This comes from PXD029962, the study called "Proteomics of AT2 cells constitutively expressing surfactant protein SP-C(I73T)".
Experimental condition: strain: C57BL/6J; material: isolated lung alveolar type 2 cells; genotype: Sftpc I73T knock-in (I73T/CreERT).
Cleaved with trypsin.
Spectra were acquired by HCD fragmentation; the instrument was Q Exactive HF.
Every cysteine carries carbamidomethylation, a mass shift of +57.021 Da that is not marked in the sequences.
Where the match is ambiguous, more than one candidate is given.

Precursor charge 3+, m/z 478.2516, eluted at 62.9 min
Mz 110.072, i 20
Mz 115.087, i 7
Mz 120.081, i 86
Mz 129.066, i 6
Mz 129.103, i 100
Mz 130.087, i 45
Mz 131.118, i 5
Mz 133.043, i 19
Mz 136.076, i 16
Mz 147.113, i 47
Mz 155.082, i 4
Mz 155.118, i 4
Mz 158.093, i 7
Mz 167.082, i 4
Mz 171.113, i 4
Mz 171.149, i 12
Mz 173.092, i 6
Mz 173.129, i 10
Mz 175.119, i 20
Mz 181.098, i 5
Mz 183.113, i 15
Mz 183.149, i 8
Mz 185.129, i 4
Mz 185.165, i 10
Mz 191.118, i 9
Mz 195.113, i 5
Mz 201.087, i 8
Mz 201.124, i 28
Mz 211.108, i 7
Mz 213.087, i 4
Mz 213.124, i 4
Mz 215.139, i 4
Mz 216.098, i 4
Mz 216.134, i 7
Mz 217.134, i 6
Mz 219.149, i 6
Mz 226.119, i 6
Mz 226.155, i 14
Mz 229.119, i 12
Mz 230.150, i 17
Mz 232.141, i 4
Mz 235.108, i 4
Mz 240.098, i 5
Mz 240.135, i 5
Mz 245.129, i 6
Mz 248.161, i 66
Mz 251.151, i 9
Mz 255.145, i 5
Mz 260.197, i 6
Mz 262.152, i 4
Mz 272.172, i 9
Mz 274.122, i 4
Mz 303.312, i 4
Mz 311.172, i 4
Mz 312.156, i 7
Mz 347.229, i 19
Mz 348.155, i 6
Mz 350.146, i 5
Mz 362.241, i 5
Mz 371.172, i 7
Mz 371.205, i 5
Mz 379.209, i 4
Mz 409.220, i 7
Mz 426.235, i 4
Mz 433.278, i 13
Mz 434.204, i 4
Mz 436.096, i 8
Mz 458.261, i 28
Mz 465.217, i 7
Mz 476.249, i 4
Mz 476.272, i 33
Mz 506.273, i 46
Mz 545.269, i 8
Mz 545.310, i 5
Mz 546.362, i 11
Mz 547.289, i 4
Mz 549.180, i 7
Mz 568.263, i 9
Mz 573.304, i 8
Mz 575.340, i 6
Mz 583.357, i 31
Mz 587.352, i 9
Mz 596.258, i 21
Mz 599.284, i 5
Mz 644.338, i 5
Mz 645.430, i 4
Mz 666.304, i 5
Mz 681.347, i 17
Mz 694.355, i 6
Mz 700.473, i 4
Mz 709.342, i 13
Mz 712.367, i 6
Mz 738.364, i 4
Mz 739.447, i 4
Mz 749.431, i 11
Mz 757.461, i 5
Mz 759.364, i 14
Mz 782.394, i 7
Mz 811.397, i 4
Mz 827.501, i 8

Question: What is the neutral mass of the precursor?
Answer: Applying (m/z − 1.00728) × 3 yields 1431.733 Da.

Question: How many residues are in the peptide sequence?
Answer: 12 residues.

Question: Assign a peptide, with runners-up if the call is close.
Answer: {"VIRVDPSCPFSR": 0.99}

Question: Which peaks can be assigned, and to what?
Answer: imm F 120.081, y4 506.273, b5 583.357, y1 175.119, imm C(cam) 133.043, b4-17^2 226.155, b7-18 749.431, a2 185.165, y1-17 158.093, VDP internal 312.156, y3 409.220, RVD internal 371.205, y5 666.304, y2 262.152

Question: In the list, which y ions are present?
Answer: y1, y2, y3, y4 and y5.

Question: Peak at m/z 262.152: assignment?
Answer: That peak, m/z 262.152, is y2: the last 2 residues (SR), charge 1+.